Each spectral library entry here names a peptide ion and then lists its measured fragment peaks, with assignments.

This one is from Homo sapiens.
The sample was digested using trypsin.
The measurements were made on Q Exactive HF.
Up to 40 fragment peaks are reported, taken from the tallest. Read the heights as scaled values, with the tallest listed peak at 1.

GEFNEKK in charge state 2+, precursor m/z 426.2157
101.108 | 0.042 "imm. K"; 102.055 | 0.059 "imm. E"; 120.081 | 0.310 "imm. F"; 124.040 | 0.047; 129.103 | 1.000 "y1-H2O"; 130.050 | 0.121; 130.086 | 0.105 "y1-NH3"; 141.066 | 0.215; 147.076 | 0.132; 147.113 | 0.095 "y1"
155.118 | 0.063; 159.077 | 0.267 "a2"; 173.129 | 0.101; 175.119 | 0.050; 183.113 | 0.050; 187.071 | 0.126 "b2"; 200.140 | 0.025; 240.134 | 0.062; 244.092 | 0.044; 262.119 | 0.051
275.208 | 0.104 "y2"; 276.171 | 0.127; 297.155 | 0.025; 333.184 | 0.056 "y5++"; 388.700 | 0.083 "y6-H2O++"; 390.198 | 0.128; 417.214 | 0.026 "p-H2O++"; 417.705 | 0.022 "p-NH3++"; 461.252 | 0.025; 506.225 | 0.024
518.293 | 0.110 "y4"; 537.268 | 0.104; 576.278 | 0.025; 577.264 | 0.048; 650.332 | 0.068; 651.307 | 0.028; 652.295 | 0.044; 665.362 | 0.225 "y5"; 722.346 | 0.085; 723.338 | 0.092
Confidence: 95%

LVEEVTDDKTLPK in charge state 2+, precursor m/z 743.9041
129.102 | 0.199 "y1-H2O"; 147.113 | 0.047 "y1"; 174.210 | 0.044; 185.165 | 1.000 "a2"; 213.160 | 0.532 "b2"; 226.154 | 0.039 "y2-H2O"; 241.081 | 0.074 "int(EE-H2O)"; 244.166 | 0.553 "y2"; 259.093 | 0.185 "int(EE)"; 305.977 | 0.149
307.642 | 0.038; 340.152 | 0.043 "int(VEE-H2O)"; 342.203 | 0.091 "b3"; 358.162 | 0.140 "int(VEE)"; 471.243 | 0.207 "b4"; 573.292 | 0.061; 586.394 | 0.082 "y5"; 628.818 | 0.055 "y11-H2O++"; 637.825 | 0.092 "y11++"; 655.314 | 0.040
656.323 | 0.079; 674.338 | 0.084; 701.416 | 0.066 "y6"; 773.396 | 0.055; 816.443 | 0.093 "y7"; 917.489 | 0.404 "y8"; 1016.552 | 0.181 "y9"; 1031.478 | 0.054; 1145.598 | 0.085 "y10"; 1256.635 | 0.057 "y11-H2O"
1274.634 | 0.200 "y11"
Confidence: 99%

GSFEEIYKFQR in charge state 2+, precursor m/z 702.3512
110.071 | 0.118; 120.081 | 1.000 "imm. F"; 129.102 | 0.399; 136.076 | 0.158 "imm. Y"; 150.932 | 0.084; 173.131 | 0.125; 175.118 | 0.165 "y1"; 198.225 | 0.089; 201.122 | 0.098; 249.123 | 0.135
274.119 | 0.205 "b3-H2O"; 450.241 | 0.127 "y3"; 578.340 | 0.192 "y4"; 630.320 | 0.109 "y9++"; 685.343 | 0.102; 693.320 | 0.095; 741.403 | 0.467 "y5"; 789.893 | 0.089; 854.485 | 0.395 "y6"; 983.531 | 0.416 "y7"
1112.553 | 0.131 "y8"
Confidence: 99%